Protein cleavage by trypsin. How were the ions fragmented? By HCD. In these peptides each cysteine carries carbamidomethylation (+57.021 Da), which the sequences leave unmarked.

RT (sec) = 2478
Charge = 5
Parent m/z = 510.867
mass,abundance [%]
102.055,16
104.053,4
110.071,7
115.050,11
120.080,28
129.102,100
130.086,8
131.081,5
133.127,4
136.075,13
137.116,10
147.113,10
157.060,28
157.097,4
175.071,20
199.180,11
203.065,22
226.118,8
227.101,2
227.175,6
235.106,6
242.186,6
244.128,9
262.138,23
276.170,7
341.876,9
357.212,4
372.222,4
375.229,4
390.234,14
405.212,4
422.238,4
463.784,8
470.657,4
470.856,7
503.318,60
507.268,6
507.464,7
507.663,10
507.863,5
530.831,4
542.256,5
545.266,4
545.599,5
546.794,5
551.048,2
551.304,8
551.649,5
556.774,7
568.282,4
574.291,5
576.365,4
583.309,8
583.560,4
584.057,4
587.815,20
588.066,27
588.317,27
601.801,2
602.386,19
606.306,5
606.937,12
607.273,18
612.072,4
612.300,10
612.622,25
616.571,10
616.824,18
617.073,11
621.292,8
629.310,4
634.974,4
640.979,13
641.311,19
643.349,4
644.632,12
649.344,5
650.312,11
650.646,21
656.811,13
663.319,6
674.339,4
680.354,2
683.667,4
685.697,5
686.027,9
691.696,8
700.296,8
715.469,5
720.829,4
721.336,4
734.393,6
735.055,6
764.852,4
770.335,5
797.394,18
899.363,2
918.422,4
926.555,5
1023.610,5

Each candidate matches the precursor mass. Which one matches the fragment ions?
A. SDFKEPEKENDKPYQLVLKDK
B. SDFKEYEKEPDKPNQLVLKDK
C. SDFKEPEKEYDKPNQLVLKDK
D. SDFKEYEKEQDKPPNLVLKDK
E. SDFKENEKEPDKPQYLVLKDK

D (SDFKEYEKEQDKPPNLVLKDK). Count the b and y ions that match: 13 for A, 15 for B, 13 for C, 22 for D and 13 for E.

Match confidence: 99%
Ion assignments:
- y1-18, 129.102
- y4, 503.318
- F immonium, 120.080
- b15^3, 612.622
- y2, 262.138
- b2, 203.065
- b16^3+i, 650.646
- a2, 175.071
- y5, 602.386
- b5, 607.273
- E immonium, 102.055
- y3, 390.234
- Y immonium, 136.075
- b16^3, 650.312
- y1, 147.113
- p-17^5+i, 507.663
- y2-18, 244.128
- y9^3, 341.876
- y8^2, 463.784
- b11^2, 700.296
- y1-17, 130.086
- y17^3, 691.696
- p-17^5, 507.464
- y18^3, 734.393
- p-18^5, 507.268
- p-17^5+2i, 507.863
- b13^3, 542.256
- y9, 1023.610
- y8, 926.555
- y6, 715.469
- b6, 770.335
- internal PPNL, 422.238
- b15^2, 918.422
- internal LKD, 357.212
- y3-18, 372.222
- internal FKE, 405.212
- y10^2, 576.365
- b7, 899.363